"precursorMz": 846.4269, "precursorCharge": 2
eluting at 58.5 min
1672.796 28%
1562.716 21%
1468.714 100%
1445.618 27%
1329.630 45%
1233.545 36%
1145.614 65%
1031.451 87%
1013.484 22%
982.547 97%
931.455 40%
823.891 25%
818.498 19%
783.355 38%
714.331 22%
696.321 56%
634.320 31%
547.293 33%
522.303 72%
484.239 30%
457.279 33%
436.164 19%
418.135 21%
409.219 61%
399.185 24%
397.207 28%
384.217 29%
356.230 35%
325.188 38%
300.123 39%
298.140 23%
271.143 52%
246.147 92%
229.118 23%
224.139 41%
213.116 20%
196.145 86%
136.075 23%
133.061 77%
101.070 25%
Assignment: VGNIYSPAEVSETVIN - 0.90
PTMs: none | Molecular formula: C74H118N18O27 | Calculated monoisotopic mass: 1690.8414 Da | Mass error: -1.3 ppm | Precursor neutral mass: 1690.839 Da | Order not fixed by the main ion series: V1-N3, P7-E9, V10-V14
Peak labels: y(1) (133.061); y(2) (246.147); b(3) (271.143); b(4) (384.217); b(5) (547.293); b(6) (634.320); b(9) (931.455); y(2)-NH3 (229.118); b(10)-NH3 (1013.484); b(13)-H2O (1329.630); a(4) (356.230); int(PAE) (298.140); int(PAEV) (397.207); int(PAEVS) (484.239); Imm-Y (136.075)

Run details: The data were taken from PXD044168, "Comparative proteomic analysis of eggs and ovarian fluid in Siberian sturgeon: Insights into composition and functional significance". The sample was sourced from Acipenser baerii. Protease used: trypsin. Source instrument: Orbitrap Exploris 480.